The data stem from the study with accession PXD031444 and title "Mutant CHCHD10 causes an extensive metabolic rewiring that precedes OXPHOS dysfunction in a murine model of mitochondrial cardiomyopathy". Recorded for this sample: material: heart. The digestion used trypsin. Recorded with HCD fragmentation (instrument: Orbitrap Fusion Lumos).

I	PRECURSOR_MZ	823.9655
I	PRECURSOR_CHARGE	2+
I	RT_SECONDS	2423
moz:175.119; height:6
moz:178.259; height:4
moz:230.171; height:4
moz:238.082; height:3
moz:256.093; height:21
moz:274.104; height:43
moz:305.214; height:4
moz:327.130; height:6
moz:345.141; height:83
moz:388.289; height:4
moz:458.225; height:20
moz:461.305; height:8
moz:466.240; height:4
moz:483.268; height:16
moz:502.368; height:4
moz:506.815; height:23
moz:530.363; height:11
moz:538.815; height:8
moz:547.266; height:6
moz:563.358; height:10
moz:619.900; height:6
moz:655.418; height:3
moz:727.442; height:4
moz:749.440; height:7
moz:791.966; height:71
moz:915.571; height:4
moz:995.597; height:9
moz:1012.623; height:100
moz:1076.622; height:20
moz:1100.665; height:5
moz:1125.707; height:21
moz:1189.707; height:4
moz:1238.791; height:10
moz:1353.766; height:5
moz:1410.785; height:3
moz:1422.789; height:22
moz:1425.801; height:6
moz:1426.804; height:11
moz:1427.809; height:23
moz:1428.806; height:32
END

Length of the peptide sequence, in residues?
12 residues long.

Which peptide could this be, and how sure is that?
[+42.0106]-SSGALLPK[+304.2071]PQM[+15.9949]R [firm]

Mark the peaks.
175.12 is y1, 256.09 is b3-H2O, 274.10 is b3, 305.21 is whole tag, 327.13 is b4-H2O, 345.14 is b4, 458.23 is b5, 483.27 is y4-CH4SO, 506.82 is y6-CH4SO++, 538.82 is y6++, 547.27 is y4, 791.97 is precursor-CH4SO++, 915.57 is y5-CH4SO, 1012.62 is y6-CH4SO, 1076.62 is y6, 1100.67 is b8, 1125.71 is y7-CH4SO, 1189.71 is y7, 1238.79 is y8-CH4SO

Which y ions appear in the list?
y1, y4, y6 and y7.

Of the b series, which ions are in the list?
b3, b4, b5 and b8.

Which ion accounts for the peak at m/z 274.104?
Identity of m/z 274.104: b3 - the first 3 residues (SSG), charge 1+.

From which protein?
Cytochrome c oxidase subunit 6C (Cox6c, Q9CPQ1), residues 2 to 13.